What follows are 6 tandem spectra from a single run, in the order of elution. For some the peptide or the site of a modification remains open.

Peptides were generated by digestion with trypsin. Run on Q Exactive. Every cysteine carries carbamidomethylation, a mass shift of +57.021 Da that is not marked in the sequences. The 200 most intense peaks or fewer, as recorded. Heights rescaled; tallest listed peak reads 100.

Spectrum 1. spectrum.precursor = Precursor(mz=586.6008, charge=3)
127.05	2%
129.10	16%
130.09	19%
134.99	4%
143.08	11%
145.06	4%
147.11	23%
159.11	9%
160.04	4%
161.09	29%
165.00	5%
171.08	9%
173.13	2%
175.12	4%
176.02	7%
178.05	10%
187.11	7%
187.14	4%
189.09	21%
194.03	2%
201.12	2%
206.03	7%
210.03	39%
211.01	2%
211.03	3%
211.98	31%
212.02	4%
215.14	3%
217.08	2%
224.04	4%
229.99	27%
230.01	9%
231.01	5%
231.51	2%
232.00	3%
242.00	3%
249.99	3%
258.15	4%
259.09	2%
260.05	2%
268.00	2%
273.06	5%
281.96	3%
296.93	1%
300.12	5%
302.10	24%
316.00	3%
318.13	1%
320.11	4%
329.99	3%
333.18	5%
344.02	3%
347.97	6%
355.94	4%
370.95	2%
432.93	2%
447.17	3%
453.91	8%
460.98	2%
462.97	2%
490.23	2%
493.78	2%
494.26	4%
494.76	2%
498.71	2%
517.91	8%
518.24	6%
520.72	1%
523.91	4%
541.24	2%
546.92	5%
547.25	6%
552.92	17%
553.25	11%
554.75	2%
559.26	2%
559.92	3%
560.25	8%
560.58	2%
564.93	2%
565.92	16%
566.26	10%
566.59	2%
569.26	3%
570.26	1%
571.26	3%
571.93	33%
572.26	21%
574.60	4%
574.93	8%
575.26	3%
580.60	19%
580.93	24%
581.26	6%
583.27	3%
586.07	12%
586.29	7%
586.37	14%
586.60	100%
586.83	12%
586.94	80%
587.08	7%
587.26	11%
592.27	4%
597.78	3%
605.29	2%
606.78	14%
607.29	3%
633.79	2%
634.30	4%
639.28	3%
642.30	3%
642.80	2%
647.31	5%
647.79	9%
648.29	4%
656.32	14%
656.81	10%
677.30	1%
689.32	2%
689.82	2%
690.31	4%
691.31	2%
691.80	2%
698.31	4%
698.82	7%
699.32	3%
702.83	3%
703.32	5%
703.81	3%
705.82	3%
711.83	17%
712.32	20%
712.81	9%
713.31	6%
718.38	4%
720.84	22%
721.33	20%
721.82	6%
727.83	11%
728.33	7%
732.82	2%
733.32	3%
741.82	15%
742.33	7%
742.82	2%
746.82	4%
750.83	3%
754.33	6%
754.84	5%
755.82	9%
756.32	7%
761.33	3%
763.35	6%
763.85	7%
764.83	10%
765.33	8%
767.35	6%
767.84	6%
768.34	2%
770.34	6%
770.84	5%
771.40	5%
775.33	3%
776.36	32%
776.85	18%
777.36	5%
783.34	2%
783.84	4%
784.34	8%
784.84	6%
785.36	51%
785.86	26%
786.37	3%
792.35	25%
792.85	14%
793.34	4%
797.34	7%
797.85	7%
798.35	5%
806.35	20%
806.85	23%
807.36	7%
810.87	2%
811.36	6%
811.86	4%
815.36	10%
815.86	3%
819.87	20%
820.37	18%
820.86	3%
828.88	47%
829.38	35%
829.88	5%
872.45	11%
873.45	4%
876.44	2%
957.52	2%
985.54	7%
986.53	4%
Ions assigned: none
Peptide matches: not identified
Neutral mass: 1756.781 Da

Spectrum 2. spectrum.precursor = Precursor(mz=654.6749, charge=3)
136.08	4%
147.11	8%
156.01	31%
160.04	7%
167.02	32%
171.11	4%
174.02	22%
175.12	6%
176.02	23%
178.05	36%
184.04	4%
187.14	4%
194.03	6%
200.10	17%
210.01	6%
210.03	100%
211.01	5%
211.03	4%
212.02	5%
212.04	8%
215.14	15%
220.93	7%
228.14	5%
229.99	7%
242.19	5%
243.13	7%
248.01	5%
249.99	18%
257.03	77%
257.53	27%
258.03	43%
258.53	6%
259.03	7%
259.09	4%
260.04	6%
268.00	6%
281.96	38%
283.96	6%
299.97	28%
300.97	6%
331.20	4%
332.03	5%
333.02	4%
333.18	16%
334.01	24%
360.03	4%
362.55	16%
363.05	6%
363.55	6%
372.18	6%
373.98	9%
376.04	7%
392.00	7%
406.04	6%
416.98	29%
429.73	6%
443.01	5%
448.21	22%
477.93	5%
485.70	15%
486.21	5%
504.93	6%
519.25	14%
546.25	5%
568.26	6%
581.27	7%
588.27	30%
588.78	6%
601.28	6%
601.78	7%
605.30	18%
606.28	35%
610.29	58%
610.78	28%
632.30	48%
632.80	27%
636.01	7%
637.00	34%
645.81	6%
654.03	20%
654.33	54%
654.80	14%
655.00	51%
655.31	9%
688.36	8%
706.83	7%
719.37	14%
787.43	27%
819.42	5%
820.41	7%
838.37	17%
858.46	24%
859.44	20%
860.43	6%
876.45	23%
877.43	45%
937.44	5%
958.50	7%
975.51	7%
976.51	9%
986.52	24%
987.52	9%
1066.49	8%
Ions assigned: y1 +K = 147.11, y3 +GE = 333.18, y4 +N(+0.98) = 448.21, y5 +A = 519.25, y6 +S = 606.28, y7 +I = 719.37, y8 +T = 820.41, y9 +G = 877.43, y10 +V = 976.51, b2 +IK = 242.19, b6 = 688.36, b7 +V = 787.43, b8 +A = 858.46, b8(2+) = 429.73, b9 +Q = 986.52, y6-H2O = 588.27, y9-H2O = 859.44, y10-H2O = 958.50, b9 isotope = 987.52
Peptide matches: {"IKTSEEVAQVGTISAN(+0.98)GEK": "secure"}
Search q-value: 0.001; Neutral mass: 1961.003 Da; Order not shown by the fragments: I1-K2, T3-E6, G17-E18

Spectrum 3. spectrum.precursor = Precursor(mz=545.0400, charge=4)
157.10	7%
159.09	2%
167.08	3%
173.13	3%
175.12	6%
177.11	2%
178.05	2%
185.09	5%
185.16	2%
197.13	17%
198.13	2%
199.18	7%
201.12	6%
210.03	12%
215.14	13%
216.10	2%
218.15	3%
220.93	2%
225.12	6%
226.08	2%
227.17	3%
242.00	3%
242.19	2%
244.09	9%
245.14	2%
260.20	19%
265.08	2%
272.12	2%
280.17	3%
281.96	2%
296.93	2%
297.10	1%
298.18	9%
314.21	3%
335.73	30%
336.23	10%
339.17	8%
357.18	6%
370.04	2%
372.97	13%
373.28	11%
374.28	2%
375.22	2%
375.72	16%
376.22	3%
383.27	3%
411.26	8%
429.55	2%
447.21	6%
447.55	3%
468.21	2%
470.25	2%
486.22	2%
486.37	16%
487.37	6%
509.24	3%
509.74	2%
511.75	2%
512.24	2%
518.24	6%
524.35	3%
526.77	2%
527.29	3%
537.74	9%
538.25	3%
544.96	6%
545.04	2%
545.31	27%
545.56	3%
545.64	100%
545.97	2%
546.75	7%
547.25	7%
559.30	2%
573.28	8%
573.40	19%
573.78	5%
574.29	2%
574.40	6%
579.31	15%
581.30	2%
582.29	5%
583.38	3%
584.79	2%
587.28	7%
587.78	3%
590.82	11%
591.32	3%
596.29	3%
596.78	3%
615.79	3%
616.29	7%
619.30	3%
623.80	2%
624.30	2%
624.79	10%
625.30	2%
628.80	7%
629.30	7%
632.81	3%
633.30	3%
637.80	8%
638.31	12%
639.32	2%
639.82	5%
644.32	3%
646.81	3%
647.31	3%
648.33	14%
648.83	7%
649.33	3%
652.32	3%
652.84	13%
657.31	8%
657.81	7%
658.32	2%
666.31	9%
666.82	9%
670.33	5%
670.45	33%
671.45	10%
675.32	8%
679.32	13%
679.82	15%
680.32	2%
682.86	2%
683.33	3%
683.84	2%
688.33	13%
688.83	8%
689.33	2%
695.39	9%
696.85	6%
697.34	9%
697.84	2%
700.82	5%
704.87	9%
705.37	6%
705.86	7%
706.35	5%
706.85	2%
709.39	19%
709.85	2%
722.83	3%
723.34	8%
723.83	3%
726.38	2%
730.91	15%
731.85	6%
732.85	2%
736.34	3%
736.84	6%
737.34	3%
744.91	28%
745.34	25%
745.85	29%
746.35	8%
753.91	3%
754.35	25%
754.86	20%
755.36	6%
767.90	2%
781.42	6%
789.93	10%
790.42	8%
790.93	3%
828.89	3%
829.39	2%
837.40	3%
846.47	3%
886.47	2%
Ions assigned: y2 +LK = 260.20, y3 +I = 373.28, y4 +L = 486.37, y5 +S = 573.40, y6 +P = 670.45, y6(2+) = 335.73, y12(2+) = 648.33, y13(2+) +L = 704.87, y15(2+) +GL = 789.93, y16(2+) +L = 846.47, b3 +ELN = 357.18, b4 +E = 486.22, y2-H2O = 242.19, y12-NH3(2+) = 639.82, y15-NH3(2+) = 781.42, b2-H2O = 225.12, b3-H2O = 339.17, b4-H2O = 468.21, b5-H2O = 581.30, b6-H2O = 638.31, a2 = 215.14, int. PSL-H2O = 280.17, int. PSL = 298.18, int. SLI = 314.21, int. PSLI = 411.26, int. PSLIL = 524.35, y6(2+) isotope = 336.23, y3 isotope = 374.28, y4 isotope = 487.37, y5 isotope = 574.40, b6-H2O isotope = 639.32, y12(2+) isotope = 648.83, y12(2+) 2nd isotope = 649.33, y6 isotope = 671.45, y13(2+) isotope = 705.37
Peptide matches: {"ELNELGLLDGVTTNPSLILK + a calcium ion in place of two protons (+37.947 Da) (site open)": "probable"}
Neutral mass: 2176.131 Da

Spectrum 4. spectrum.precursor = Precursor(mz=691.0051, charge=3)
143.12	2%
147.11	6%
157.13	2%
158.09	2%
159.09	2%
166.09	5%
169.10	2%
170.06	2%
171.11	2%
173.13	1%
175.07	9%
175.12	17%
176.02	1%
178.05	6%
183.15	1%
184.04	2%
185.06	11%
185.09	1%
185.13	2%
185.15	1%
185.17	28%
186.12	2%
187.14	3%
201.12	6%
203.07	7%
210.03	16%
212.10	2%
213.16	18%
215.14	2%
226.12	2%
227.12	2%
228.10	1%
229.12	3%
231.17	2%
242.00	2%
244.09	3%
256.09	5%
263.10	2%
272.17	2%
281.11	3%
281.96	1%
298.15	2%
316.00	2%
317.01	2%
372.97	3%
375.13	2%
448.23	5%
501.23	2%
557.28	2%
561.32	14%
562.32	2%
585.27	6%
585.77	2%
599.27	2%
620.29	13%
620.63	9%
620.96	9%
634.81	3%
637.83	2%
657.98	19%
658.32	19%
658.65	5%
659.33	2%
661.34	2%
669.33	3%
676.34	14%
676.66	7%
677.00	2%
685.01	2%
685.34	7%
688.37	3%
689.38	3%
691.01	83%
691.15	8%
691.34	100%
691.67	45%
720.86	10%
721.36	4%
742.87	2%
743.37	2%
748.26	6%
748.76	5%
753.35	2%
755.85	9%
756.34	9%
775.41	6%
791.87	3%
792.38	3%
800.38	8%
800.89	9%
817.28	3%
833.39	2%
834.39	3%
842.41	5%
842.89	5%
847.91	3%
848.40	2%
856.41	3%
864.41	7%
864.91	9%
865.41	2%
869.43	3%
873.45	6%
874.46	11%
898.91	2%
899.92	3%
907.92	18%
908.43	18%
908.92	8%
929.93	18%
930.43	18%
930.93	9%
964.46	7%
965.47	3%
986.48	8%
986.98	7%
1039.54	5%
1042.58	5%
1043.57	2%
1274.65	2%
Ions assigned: none
Peptide matches: no confident match
Neutral mass: 2069.993 Da

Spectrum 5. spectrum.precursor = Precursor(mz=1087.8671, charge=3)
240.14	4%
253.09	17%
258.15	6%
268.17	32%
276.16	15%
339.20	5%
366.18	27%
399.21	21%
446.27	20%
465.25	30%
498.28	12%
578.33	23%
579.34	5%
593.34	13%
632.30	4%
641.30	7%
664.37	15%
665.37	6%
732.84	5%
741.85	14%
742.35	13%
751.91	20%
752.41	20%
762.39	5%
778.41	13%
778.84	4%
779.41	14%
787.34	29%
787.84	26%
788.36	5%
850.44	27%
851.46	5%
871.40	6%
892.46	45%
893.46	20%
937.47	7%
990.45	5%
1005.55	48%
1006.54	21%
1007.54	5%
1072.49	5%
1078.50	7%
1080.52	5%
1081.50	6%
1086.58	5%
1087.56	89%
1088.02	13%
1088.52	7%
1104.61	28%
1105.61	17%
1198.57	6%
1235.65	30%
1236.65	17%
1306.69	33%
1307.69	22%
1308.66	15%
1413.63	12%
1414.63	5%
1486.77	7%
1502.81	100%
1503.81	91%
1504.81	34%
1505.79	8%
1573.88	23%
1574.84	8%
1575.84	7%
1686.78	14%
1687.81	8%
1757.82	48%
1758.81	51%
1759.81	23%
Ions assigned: y2 +EK = 276.16, y4 +GI = 446.27, y5 +F = 593.34, y6 +A = 664.37, y7 +N = 778.41, y8 +N = 892.46, y9 +L = 1005.55, y10 +V = 1104.61, y11 +M = 1235.65, y12 +A = 1306.69, y14 +PV = 1502.81, y14(2+) = 751.91, y15 +A = 1573.88, b2 +DH = 253.09, b3 +I = 366.18, b4 +V = 465.25, b5 +I = 578.33, b7 +SN = 779.41, b8 +A = 850.44, b9 +S = 937.47, b11 +CT = 1198.57, b13 +TN = 1413.63, b14(2+) +C = 787.34, b15 +L = 1686.78, b16 +A = 1757.82, b20(2+) = 1078.50, y2-H2O = 258.15, b7-NH3 = 762.39, b12-H2O(2+) = 641.30, b14-NH3(2+) = 778.84, int. APV = 268.17, int. APVA = 339.20, int. PVAM = 399.21, int. PVAMV = 498.28, b5 isotope = 579.34, y14(2+) isotope = 752.41, b14(2+) isotope = 787.84, b8 isotope = 851.46, y8 isotope = 893.46, y10 isotope = 1105.61, y11 isotope = 1236.65, y12 isotope = 1307.69, b13 isotope = 1414.63, y14 isotope = 1503.81, y14 2nd isotope = 1504.81, b16 isotope = 1758.81, b16 2nd isotope = 1759.81
Peptide matches: {"DHIVISNASCTTNCLAPVAMVLNNAFGIEK picked at isotope +2": "secure"}
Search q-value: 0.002; Neutral mass: 3260.579 Da (M+2 peak); Order not shown by the fragments: D1-H2, S6-N7, C10-T11, T12-N13, P17-V18, G27-I28, E29-K30

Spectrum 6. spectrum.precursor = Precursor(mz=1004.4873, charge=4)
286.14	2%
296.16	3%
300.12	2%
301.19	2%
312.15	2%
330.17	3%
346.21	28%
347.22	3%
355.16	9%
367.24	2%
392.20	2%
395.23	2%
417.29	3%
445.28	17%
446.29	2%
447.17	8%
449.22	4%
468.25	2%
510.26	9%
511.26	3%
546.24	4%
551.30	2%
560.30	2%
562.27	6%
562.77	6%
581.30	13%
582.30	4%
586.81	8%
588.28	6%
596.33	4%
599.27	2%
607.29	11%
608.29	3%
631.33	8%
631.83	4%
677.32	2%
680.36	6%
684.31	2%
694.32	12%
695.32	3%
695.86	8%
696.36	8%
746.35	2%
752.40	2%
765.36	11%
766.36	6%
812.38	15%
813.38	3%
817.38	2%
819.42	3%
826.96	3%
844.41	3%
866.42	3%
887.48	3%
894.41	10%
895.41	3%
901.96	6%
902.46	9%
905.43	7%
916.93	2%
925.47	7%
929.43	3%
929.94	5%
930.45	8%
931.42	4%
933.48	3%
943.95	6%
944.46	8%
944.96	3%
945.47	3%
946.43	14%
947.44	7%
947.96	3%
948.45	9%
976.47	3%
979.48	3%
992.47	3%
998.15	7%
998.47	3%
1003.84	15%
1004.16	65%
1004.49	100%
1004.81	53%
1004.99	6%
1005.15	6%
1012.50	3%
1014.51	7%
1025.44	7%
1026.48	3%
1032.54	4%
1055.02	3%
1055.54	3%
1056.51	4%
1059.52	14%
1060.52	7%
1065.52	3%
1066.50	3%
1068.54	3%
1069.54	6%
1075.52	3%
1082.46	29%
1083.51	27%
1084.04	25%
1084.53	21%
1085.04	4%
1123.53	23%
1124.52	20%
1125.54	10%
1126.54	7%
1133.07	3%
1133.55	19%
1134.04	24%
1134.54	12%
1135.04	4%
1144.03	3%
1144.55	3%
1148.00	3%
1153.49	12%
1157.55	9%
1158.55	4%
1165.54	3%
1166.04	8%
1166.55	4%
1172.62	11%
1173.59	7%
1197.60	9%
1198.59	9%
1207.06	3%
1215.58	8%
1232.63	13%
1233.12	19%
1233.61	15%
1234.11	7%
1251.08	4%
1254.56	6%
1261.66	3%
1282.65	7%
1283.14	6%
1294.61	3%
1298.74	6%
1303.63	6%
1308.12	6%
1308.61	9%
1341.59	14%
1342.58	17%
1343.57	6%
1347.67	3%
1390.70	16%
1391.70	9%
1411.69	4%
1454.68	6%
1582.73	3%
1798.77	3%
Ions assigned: y3 +NMK = 392.20, y4 +G = 449.22, y6 +GT = 607.29, y7 +S = 694.32, y8 +A = 765.36, y9 +E = 894.41, y10 +M = 1025.44, y11 +G = 1082.46, y12 +A = 1153.49, y13 +T = 1254.56, y14 +S = 1341.59, y15 +I = 1454.68, y16 +Q = 1582.73, y18 +SE = 1798.77, b3 +VVF = 346.21, b4 +V = 445.28, b8 = 933.48, b9 +V = 1032.54, b12 +SAA = 1261.66, b13 +E = 1390.70, y19-H2O(2+) = 947.44, y26-NH3(2+) = 1303.63, b11-H2O = 1172.62, b11-NH3 = 1173.59, int. LSE-H2O = 312.15, int. LSE = 330.17, int. PAAD = 355.16, int. PAADL = 468.25, int. PNYNV = 588.28, b3 isotope = 347.22, b4 isotope = 446.29, y6 isotope = 608.29, y7 isotope = 695.32, y9 isotope = 895.41, y14 isotope = 1342.58, y14 2nd isotope = 1343.57, b13 isotope = 1391.70
Peptide matches: {"VVFVPNYNVSAAEILMPAADLSEQISTAGMEASGTGNMK picked at isotope +2": "probable", "VVFVPNYNVSAAEILMPAADLSEQ(+0.98)ISTAGMEASGTGNMK picked at isotope +1": "outside chance"}
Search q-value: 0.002; Neutral mass: 4013.920 Da (M+2 peak); Order not shown by the fragments: V1-F3, P5-N8, S10-A12, I14-L21, S22-E23, G34-T35, N37-K39